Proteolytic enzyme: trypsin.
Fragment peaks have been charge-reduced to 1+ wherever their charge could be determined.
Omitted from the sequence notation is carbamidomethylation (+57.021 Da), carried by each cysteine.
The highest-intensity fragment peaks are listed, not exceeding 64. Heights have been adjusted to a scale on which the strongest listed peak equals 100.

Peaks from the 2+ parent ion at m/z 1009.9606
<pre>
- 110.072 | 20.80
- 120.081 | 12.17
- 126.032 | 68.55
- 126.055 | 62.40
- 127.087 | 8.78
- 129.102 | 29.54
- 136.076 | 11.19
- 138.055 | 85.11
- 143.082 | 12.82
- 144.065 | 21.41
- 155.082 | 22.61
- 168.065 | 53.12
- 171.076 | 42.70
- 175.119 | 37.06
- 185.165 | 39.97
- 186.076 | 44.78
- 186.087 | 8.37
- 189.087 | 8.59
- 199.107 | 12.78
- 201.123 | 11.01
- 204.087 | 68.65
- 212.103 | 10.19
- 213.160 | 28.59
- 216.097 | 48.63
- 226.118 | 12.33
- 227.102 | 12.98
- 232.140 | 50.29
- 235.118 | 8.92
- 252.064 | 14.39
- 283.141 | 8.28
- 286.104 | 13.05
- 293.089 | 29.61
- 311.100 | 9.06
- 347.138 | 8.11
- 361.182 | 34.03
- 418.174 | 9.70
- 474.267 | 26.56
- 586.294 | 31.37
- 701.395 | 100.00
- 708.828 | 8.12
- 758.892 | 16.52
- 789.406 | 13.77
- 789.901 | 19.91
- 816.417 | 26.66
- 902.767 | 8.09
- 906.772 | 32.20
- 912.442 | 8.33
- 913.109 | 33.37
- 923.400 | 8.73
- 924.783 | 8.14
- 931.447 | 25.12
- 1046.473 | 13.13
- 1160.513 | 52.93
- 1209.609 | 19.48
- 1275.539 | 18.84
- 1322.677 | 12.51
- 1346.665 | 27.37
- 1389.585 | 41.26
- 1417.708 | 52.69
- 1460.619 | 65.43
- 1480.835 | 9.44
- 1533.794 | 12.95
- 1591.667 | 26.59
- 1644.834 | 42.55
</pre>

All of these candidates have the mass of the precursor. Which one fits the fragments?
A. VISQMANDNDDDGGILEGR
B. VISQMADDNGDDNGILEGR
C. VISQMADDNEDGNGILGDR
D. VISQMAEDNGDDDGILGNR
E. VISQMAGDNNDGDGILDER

Best fit: A
Matching the b and y ions to the spectrum gives 14 for A, 8 for B, 6 for C, 6 for D and 5 for E.

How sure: 99%
Marked peaks: y1 = 175.119; a2 = 185.165; b2 = 213.160; y2 = 232.140; internal SQM = 347.138; y3 = 361.182; internal SQMA = 418.174; y4 = 474.267; y7 = 701.395; y8 = 816.417; y9 = 931.447; y10 = 1046.473; y11 = 1160.513; y12 = 1275.539; y13 = 1389.585; y14 = 1460.619; y15 = 1591.667